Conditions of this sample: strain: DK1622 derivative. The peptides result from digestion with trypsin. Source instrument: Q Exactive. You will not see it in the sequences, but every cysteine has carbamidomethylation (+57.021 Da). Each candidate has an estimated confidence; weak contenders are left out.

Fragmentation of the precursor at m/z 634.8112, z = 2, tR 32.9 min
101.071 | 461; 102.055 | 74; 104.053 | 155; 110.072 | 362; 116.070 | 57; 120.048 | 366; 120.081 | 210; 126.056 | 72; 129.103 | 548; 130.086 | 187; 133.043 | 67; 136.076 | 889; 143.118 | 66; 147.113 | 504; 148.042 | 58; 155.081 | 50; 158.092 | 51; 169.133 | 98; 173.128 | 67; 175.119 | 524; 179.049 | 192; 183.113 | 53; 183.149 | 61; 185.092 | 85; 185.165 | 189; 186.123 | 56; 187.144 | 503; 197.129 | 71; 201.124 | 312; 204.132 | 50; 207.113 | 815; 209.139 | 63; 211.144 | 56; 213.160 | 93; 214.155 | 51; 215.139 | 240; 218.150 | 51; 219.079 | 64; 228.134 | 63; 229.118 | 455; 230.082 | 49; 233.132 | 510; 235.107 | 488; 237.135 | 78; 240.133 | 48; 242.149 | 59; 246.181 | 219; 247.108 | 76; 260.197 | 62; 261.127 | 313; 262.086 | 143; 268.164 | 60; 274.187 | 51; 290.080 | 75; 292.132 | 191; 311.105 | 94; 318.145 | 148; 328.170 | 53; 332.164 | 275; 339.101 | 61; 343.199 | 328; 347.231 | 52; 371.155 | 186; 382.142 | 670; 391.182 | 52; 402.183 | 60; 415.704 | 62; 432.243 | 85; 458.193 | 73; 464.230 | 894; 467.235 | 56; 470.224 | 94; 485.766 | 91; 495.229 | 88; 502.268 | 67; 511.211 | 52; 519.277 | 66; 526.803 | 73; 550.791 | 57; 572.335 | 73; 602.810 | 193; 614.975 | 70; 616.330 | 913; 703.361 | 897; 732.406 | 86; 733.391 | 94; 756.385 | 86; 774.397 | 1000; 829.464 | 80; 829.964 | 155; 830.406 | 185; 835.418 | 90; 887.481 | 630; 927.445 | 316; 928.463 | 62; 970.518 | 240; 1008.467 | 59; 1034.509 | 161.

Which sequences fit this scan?
AYM(ox)LASPSGEVK (very strong)

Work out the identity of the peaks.
774.397 = y8, 616.330 = y6, 703.361 = y7, 136.076 = immonium Y, 207.113 = a2, 382.142 = b3, 887.481 = y9, 129.103 = y1-18, 147.113 = y1, 235.107 = b2, 332.164 = int(M(ox)LA), 970.518 = y10-64, 246.181 = y2, 602.810 = precursor-64^2, 130.086 = y1-17, 371.155 = int(PSGE), 830.406 = b9-64, 1034.509 = y10, 104.053 = immonium M, 318.145 = b3-64, 470.224 = int(PSGEV), 495.229 = b4, 756.385 = y8-18, 432.243 = y4, 102.055 = immonium E, 502.268 = b5-64, 519.277 = y5

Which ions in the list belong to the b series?
b2, b3 and b4.

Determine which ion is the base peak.
m/z 774.397 is labelled y8, which refers to the last 8 residues (ASPSGEVK), charge 1+.

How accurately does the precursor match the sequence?
The calculated m/z equals 634.8132; accordingly, the error equals -3.1 ppm.